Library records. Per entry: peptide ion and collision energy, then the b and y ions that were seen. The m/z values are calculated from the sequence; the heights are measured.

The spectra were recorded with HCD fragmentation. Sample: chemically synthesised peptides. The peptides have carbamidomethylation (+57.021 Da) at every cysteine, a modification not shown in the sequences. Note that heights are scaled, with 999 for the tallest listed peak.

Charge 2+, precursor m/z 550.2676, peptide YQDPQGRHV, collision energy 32
255.145 38 y2
292.129 170 b2
347.193 257 y6(2+)
404.707 59 y7(2+)
407.156 177 b3
468.268 82 y4
468.736 44 y8(2+)
491.728 66 b8(2+)
596.326 56 y5
693.379 999 y6
808.406 396 y7

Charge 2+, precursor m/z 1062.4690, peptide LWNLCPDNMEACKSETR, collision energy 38
175.119 101 y1
276.167 320 y2
300.171 921 b2
414.214 999 b3
492.241 210 y4
527.298 163 b4
620.336 102 y5
719.308 111 y12(2+)
780.367 172 y6
799.324 52 y13(2+)
851.404 313 y7
980.447 206 y8
1111.487 170 y9
1225.530 406 y10
1340.557 57 y11
1437.610 962 y12
1597.640 150 y13

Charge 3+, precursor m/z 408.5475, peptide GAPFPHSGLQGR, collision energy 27
129.066 164 b2
175.119 14 y1
232.140 42 y2
237.145 16 y4(2+)
309.172 31 y6(2+)
360.199 263 y3
377.701 508 y7(2+)
426.228 999 y8(2+)
473.283 47 y4
499.762 185 y9(2+)
530.305 165 y5
548.288 170 y10(2+)
617.337 417 y6
754.395 94 y7
851.448 247 y8
998.517 9 y9

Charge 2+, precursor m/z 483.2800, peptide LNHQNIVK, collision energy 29
147.113 999 y1
228.134 268 b2
246.181 401 y2
304.151 87 b5(2+)
359.265 54 y3
365.193 92 b3
369.716 726 y6(2+)
426.738 667 y7(2+)
473.308 72 y4
493.252 198 b4
601.367 418 y5
607.295 430 b5
720.379 403 b6
852.469 89 y7

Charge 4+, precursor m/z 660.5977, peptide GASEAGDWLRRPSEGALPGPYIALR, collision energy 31
129.066 90 b2
175.119 145 y1
216.098 39 b3
288.203 51 y2
359.240 214 y3
366.724 531 y6(2+)
395.235 22 y7(2+)
443.761 759 y8(2+)
472.324 323 y4
500.303 37 y9(2+)
600.299 25 b11(2+)
635.388 255 y5
648.826 23 b12(2+)
732.440 312 y6
742.071 34 y20(3+)
756.863 100 b14(2+)
785.374 43 b15(2+)
789.462 422 y7
820.892 580 b16(2+)
837.775 125 y23(3+)
861.454 31 y24(3+)
877.434 999 b17(2+)
886.515 341 y8
954.472 491 b19(2+)
1084.530 77 b21(2+)

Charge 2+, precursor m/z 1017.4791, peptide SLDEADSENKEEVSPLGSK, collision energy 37
147.113 233 y1
201.123 435 b2
234.145 245 y2
291.166 850 y3
316.150 500 b3
404.250 163 y4
445.193 179 b4
501.303 999 y5
516.230 67 b5
588.335 536 y6
631.257 63 b6
687.404 152 y7
718.289 39 b7
816.446 144 y8
945.489 213 y9
1073.584 93 y10
1187.627 127 y11
1218.512 72 b11
1316.669 46 y12
1347.555 53 b12
1403.701 72 y13
1518.728 75 y14
1589.765 37 y15

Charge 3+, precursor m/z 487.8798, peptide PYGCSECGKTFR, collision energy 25
175.119 14 y1
261.123 97 b2
304.679 12 y5(2+)
318.145 22 b3
322.187 9 y2
384.695 71 y6(2+)
423.235 50 y3
492.732 58 y8(2+)
551.330 24 y4
572.747 75 y9(2+)
601.258 999 y10(2+)
608.352 54 y5
682.790 815 y11(2+)
694.250 12 b6
768.382 53 y6
897.425 14 y7
984.457 41 y8

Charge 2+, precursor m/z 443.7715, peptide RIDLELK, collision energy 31
147.113 473 y1
260.197 348 y2
270.192 19 b2
314.177 13 b5(2+)
385.219 267 b3
498.303 205 b4
502.324 56 y4
617.350 20 y5
627.346 999 b5
740.430 229 b6